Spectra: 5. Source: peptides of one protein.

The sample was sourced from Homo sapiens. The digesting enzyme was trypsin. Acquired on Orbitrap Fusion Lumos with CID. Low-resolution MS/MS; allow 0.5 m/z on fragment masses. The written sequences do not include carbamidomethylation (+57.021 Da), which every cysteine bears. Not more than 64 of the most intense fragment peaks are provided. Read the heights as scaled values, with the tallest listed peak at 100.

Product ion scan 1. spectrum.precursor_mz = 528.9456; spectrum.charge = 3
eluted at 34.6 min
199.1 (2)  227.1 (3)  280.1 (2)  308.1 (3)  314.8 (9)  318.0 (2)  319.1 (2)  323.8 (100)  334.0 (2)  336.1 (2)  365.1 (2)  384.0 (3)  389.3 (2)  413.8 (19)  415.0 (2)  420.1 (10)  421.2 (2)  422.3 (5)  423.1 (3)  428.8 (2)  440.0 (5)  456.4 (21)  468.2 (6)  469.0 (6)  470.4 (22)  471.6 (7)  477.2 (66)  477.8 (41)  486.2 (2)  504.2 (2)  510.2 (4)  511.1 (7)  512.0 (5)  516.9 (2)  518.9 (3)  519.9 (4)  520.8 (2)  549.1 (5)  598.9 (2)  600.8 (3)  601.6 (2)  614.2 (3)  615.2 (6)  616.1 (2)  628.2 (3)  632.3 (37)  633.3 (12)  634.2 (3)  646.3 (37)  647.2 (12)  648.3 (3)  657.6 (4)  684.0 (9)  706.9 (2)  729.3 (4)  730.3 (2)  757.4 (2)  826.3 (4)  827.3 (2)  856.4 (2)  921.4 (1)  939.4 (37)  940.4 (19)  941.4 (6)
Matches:
1. AFGLDQPPLPETSGR (90%)
Assignments: y(6)++ at 323.8, y(9)++ at 477.2, y(6) at 646.3, b(9) at 939.4, b(6) at 632.3, b(9)++ at 470.4, b(9) 13C at 940.4, b(8)++ at 413.8, y(6) 13C at 647.2, b(6) 13C at 633.3, y(4) at 420.1, y(13)++ at 684.0, b(6)-NH3 at 615.2, y(5) at 549.1, b(7) at 729.3, b(8) at 826.3, b(6)-H2O at 614.2, y(6)-H2O at 628.2, y(11)++ at 598.9, b(5) at 504.2, b(8) 13C at 827.3, b(7) 13C at 730.3, y(8)++ at 428.8, y(4) 13C at 421.2, y(8) at 856.4, b(6)-NH3 13C at 616.1, y(3) at 319.1

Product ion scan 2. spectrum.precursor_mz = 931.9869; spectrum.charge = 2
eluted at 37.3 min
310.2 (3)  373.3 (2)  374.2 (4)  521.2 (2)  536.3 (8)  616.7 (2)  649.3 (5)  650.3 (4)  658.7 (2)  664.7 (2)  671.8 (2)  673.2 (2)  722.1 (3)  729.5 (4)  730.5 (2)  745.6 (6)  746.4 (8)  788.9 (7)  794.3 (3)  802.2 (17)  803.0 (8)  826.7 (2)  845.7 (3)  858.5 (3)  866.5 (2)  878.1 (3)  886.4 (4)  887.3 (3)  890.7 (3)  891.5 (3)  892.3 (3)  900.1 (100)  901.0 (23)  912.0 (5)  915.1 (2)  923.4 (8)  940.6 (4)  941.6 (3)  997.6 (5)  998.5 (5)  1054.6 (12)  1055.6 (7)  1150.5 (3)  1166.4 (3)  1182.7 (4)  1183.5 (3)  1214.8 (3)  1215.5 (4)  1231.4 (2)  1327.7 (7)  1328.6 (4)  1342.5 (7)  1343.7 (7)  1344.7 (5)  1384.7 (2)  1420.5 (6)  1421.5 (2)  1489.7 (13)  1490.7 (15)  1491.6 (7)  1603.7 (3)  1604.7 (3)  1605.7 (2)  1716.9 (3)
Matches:
1. M[Oxidation]LIFCQGGPGHLYLLK (99%)
Assignments: y(14)++ at 802.2, b(13) at 1490.7, y(13) at 1489.7, y(10) at 1054.6, y(4) at 536.3, y(10) 13C at 1055.6, b(13) 13C at 1491.6, b(12) at 1327.7, y(13)++ at 745.6, y(9) at 997.6, y(5) at 649.3, y(11) at 1182.7, b(3) at 374.2, b(12) 13C at 1328.6, y(8) at 940.6, b(14) at 1603.7, y(15)++ at 858.5, y(11) 13C at 1183.5, b(14) 13C at 1604.7, y(8) 13C at 941.6, b(15) at 1716.9, b(4) at 521.2, b(7) at 866.5, y(3) at 373.3

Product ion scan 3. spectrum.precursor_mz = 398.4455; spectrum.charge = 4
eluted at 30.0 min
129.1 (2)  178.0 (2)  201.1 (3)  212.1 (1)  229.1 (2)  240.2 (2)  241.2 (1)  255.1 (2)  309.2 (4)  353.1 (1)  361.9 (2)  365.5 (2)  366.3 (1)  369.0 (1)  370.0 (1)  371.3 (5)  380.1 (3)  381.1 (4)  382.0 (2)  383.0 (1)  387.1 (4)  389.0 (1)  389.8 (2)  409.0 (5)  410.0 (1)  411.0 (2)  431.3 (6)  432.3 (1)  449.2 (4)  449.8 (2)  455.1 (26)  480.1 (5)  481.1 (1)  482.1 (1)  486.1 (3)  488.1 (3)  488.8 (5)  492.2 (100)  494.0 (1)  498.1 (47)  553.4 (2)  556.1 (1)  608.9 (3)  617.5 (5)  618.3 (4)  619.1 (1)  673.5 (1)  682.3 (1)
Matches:
1. VEKEEDMIHFWK (99%)
Assignments: y(11)+++ at 498.1, y(10)+++ at 455.1, y(7)++ at 488.8, y(4)++ at 309.2, b(4) at 486.1, a(2) at 201.1, b(2) at 229.1, y(8)++ at 553.4

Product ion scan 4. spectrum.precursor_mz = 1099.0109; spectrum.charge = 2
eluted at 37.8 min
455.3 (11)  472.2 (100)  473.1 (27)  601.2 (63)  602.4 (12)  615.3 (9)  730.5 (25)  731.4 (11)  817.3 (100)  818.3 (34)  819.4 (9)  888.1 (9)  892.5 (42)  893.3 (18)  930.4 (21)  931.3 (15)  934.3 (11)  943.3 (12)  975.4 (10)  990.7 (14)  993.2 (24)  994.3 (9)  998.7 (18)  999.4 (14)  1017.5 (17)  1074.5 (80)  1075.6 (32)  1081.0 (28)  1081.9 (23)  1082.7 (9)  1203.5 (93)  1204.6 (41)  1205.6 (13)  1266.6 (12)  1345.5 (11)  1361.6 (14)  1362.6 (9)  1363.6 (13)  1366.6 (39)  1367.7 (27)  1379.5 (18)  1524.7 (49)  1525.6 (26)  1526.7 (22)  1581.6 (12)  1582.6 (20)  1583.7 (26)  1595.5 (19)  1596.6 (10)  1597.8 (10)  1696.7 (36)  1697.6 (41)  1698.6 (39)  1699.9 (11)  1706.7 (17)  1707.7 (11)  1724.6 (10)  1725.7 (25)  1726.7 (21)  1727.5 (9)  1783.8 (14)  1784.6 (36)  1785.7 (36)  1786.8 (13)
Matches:
1. LSLVSNGCYEGSLSEEPSIR (90%)
Assignments: y(4) at 472.2, y(7) at 817.3, y(11) at 1203.5, y(10) at 1074.5, y(5) at 601.2, y(15) at 1697.6, y(11) 13C at 1204.6, y(15) 13C at 1698.6, y(12) at 1366.6, y(16) 13C at 1785.7, y(16) at 1784.6, y(7) 13C at 818.3, y(10) 13C at 1075.6, y(12) 13C at 1367.7, y(4) 13C at 473.1, y(14) at 1583.7, b(16) at 1725.7, y(8) at 930.4, b(16) 13C at 1726.7, y(9) at 1017.5, y(8) 13C at 931.3, y(9)-H2O or y(18)++ at 999.4, b(13)-NH3 at 1363.6

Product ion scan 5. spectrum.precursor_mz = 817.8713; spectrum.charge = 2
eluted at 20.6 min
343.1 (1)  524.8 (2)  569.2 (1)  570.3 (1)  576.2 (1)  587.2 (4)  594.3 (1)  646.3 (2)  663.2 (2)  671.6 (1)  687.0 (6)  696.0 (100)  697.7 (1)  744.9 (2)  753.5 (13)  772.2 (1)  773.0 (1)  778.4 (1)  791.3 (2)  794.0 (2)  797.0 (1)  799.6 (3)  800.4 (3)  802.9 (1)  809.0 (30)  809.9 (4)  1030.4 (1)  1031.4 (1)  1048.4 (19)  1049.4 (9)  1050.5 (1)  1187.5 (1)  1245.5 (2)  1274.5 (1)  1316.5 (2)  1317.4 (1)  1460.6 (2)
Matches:
1. EDVSRPCQSWAGSR (99%)
Assignments: y(12)++ at 696.0, precursor-H2O++ at 809.0, y(9) at 1048.4, y(13)++ at 753.5, y(9) 13C at 1049.4, y(12)-H2O++ at 687.0, b(5) at 587.2, b(11) at 1316.5, y(6) at 663.2, b(13) at 1460.6, b(10) at 1245.5, b(11) 13C at 1317.4, b(5)-H2O at 569.2, y(5) at 576.2

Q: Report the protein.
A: NMDA receptor synaptonuclear signaling and neuronal migration factor (NSMF, Q6X4W1).

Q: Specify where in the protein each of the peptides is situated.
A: LSLVSNGCYEGSLSEEPSIR (71-90), EDVSRPCQSWAGSR (148-161), AFGLDQPPLPETSGR (181-195), MLIFCQGGPGHLYLLK (407-422), VEKEEDMIHFWK (431-442).

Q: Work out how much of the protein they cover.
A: 77/530 residues (15%).